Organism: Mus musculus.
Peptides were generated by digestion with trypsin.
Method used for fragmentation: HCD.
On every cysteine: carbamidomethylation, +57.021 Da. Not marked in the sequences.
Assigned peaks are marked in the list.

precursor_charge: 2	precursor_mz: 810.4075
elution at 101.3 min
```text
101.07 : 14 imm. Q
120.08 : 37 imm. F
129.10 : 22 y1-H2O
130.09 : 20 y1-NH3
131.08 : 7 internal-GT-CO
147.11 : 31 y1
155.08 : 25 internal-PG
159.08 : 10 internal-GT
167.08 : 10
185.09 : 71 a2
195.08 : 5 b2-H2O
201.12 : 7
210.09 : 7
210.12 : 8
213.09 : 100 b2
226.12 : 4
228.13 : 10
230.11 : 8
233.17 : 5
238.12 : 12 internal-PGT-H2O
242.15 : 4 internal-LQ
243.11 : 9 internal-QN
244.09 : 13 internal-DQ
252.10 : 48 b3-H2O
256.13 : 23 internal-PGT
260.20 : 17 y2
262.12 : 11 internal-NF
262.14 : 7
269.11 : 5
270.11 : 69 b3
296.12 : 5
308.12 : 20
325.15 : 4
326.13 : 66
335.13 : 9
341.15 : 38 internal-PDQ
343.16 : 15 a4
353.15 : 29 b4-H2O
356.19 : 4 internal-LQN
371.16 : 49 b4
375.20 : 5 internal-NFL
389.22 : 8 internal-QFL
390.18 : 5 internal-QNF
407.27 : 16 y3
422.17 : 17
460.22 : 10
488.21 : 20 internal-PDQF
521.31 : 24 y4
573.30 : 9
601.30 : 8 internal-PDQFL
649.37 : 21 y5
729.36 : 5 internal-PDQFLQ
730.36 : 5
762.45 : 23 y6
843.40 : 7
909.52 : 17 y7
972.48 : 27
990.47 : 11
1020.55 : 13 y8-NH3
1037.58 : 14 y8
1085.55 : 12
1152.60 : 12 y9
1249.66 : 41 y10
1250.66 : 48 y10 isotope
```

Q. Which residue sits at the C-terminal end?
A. K, that is, lysine.

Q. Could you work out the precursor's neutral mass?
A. Mass (neutral) 1618.800 Da, computed as (m/z − 1.00728) × 2.

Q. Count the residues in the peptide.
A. Its length is 14 residues.

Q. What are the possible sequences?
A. DPGTPDQFLQNFLK
Estimated confidence: confident, 99%

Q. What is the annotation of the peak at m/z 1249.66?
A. m/z: 1249.66 | Ion: y10 | Description: the last 10 residues (PDQFLQNFLK), charge 1+

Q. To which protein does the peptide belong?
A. Sulfotransferase 2B1 (Sult2b1, O35400), residues 165 to 178.

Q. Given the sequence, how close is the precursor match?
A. Calculated m/z 810.4068 implies an error of +0.8 ppm.

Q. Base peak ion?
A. The ion b2 accounts for m/z 213.09: the first 2 residues (DP), charge 1+.